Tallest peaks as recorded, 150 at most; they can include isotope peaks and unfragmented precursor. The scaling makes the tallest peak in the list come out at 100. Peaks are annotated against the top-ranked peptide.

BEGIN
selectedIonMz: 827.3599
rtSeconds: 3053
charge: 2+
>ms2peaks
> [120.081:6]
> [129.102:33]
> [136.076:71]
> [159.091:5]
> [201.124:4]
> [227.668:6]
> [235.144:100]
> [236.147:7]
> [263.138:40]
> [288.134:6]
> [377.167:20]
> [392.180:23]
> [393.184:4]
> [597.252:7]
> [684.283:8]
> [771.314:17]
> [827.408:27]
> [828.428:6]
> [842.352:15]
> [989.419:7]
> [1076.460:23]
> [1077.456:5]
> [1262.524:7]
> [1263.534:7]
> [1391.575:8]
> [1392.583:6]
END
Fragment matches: y3 377.17; y5 597.25; y6 684.28; y7 771.31; y8 842.35; y9 989.42; y10 1076.46; y11 1262.52; y12 1391.58; b2 263.14; b3 392.18; a2 235.14; F immonium 120.08; Y immonium 136.08; W immonium 159.09; a2+i 236.15; b3+i 393.18; y10+i 1077.46; y11+i 1263.53; y12+i 1392.58
Proposed sequence: YVEWSFASSGYKDD, firm, 99%
Modified residues: none
Molecular formula: C76H100N16O26
Theoretical neutral mass: 1652.6995 Da
Intensity explained: 83%
Cleavages seen: 9 of 13
Protein match: Endopolyphosphatase (PPN1, Q04119)

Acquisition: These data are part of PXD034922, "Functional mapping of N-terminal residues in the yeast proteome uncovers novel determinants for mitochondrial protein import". The origin of the sample is Saccharomyces cerevisiae. The study tests whether N-terminal acetyltransferases NatA, NatB and NatC bind translating ribosomes that make specific sets of proteins, especially mitochondrial precursors for NatC. Protein A-tagged catalytic subunits (Ard1p, Nat3p, Mak3p) were immunoprecipitated by selective translating ribosome affinity purification, with an untagged strain as control. Co-purified proteins were identified by label-free LC-MS/MS in two independent experiments. Sample conditions: strain: BY4741; material: cells; genotype: ARD1-protein A tagged; treatment: bait Ard1p (NatA); extract: IgG affinity purification of translating ribosomes (sel-TRAP). For digestion, trypsin was used. Which instrument and fragmentation? Q Exactive and HCD.